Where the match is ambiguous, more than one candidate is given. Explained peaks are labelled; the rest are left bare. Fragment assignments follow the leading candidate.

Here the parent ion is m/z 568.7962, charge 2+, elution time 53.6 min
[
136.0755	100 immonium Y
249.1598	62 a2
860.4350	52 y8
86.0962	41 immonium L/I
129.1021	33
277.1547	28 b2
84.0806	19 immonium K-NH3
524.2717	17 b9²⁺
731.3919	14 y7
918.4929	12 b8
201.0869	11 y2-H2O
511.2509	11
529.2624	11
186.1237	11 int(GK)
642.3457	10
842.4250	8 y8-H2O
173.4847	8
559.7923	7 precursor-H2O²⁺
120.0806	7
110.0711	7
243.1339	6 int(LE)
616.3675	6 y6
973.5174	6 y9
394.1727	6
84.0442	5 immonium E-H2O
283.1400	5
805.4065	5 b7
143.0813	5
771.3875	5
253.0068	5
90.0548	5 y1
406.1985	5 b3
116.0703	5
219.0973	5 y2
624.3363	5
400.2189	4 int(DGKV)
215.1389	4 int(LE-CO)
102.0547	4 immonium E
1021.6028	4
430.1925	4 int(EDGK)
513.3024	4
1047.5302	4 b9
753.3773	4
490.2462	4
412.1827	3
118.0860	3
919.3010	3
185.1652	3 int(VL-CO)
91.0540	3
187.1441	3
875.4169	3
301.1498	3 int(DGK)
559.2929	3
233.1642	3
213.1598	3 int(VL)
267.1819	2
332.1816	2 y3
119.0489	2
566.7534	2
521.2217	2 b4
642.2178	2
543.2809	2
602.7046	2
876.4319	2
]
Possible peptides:
* YLEDGKVLEA, 99%
Bonds covered: 7 of 9
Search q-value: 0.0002
Species: Homo sapiens
Residues whose order the peaks leave open: G5-V7

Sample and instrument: Sample origin: Homo sapiens. Conditions of this sample: run type: fraction series; strain: SK-N-MC expressing HLA-A*02:01; material: cells; health: Ewing sarcoma; treatment: interferon gamma; dose: 100 IU/mL; time: 24 h; extract: HLA class I peptides (bb7.2 immunoprecipitation); fraction: 6. Enzyme: none (no digestion step). Note that the data were acquired on Orbitrap Fusion with HCD fragmentation.